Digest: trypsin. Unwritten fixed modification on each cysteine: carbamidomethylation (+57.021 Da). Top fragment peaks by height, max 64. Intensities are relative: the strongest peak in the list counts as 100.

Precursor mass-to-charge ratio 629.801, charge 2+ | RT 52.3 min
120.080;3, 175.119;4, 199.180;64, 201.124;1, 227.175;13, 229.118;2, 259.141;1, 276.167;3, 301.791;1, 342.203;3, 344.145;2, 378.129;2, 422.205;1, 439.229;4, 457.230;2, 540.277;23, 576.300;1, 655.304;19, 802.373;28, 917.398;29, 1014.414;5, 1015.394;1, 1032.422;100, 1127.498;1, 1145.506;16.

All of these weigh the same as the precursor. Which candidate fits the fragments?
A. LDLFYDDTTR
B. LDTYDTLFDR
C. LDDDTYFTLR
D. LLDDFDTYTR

The answer is D. Number of matched b and y ions: 6 for A, 3 for B, 4 for C and 12 for D.

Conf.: very strong
Marked peaks:
| m/z | ion |
|---|---|
| 175.119 | y1 |
| 276.167 | y2 |
| 439.229 | y3 |
| 540.277 | y4 |
| 655.304 | y5 |
| 802.373 | y6 |
| 917.398 | y7 |
| 1032.422 | y8 |
| 1145.506 | y9 |
| 227.175 | b2 |
| 342.203 | b3 |
| 457.230 | b4 |
| 259.141 | y2-NH3 |
| 422.205 | y3-NH3 |
| 1014.414 | y8-H2O |
| 1015.394 | y8-NH3 |
| 1127.498 | y9-H2O |
| 199.180 | a2 |
| 201.124 | internal LD-CO |
| 229.118 | internal LD |
| 344.145 | internal LDD |
| 378.129 | internal DDF |
| 120.080 | Imm-F |